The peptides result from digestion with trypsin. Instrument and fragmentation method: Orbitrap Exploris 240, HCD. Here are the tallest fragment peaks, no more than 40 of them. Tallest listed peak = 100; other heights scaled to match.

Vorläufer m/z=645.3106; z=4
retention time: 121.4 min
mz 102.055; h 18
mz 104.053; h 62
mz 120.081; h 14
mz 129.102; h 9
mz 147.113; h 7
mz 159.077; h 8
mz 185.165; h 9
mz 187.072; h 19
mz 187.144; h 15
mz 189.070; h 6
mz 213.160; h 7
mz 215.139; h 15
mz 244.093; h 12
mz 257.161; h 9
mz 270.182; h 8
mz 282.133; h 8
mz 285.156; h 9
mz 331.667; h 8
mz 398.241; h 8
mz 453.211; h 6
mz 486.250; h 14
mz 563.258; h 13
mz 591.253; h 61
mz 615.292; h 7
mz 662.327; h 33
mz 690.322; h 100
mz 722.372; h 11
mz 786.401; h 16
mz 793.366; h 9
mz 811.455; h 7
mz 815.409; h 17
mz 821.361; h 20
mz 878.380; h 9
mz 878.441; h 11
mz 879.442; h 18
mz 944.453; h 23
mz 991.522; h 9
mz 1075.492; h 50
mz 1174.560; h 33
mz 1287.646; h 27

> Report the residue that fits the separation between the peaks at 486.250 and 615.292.
The peaks are 129.042 apart, matching glutamate (E) with residue mass 129.043.

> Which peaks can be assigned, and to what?
102.055 Imm-E, 104.053 Imm-M, 120.081 Imm-F, 129.102 y1-H2O, 147.113 y1, 159.077 internal GE-CO, 185.165 internal VL-CO, 187.072 internal GE, 189.070 internal MG, 213.160 internal VL, 244.093 internal GEG, 270.182 internal GVL, 285.156 internal GAGV, 486.250 y4, 563.258 a5, 591.253 b5, 615.292 y5, 662.327 a6, 690.322 b6, 722.372 y13²⁺, 786.401 y15²⁺, 793.366 a7, 815.409 y7, 821.361 b7, 878.380 b8, 944.453 y8, 1075.492 y9, 1174.560 y10, 1287.646 y11

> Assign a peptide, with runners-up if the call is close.
DRDGFVMGEGAGVLVMESLEHAMK
ID confidence: confident, 99%
Not ruled out: none

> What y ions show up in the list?
y1, y4, y5, y7, y8, y9, y10, y11, y13 and y15.

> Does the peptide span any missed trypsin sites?
n = 1; after R2.

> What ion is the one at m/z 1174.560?
The signal at m/z 1174.560 is annotated y10: the last 10 residues (VMESLEHAMK), charge 1+.

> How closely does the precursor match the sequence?
By calculation the m/z is 645.3079, which means an error of +4.2 ppm.